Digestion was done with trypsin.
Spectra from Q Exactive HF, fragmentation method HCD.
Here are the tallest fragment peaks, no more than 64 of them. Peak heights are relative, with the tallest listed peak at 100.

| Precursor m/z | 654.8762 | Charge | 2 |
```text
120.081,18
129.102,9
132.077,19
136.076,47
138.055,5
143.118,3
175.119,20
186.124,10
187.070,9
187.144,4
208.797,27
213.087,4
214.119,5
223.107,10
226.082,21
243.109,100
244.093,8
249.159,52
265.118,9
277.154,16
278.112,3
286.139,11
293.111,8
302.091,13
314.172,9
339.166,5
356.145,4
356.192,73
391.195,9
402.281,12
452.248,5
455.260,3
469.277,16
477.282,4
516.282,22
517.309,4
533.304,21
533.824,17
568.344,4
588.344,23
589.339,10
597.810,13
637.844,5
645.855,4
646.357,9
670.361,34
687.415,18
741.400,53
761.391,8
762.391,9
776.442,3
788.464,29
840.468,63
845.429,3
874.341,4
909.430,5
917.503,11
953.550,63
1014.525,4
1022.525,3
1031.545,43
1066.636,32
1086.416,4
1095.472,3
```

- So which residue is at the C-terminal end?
  Arginine, R.

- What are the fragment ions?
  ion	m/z
y1	175.119
b2-NH3	226.082
b2	243.109
b3-NH3	339.166
b3	356.192
b4-NH3	452.248
b4	469.277
y9^2+	477.282
y5-NH3	516.282
y5	533.304
y10^2+	533.824
b5	568.344
y11-NH3^2+	589.339
precursor-NH3^2+	646.357
y6	670.361
y7	741.400
b7	776.442
y8	840.468
y9	953.550
y10	1066.636

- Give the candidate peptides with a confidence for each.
  NQIIVAHGSTLR (prob. 90%)
Further peaks fit a co-eluting peptide: LYNETVADKVR/2 at m/z 654.35, with b2 277.154, b3 391.195, y3 402.281, y4 517.309, y5 588.344, y6 687.415, y7 788.464, y8 917.503, y9 1031.545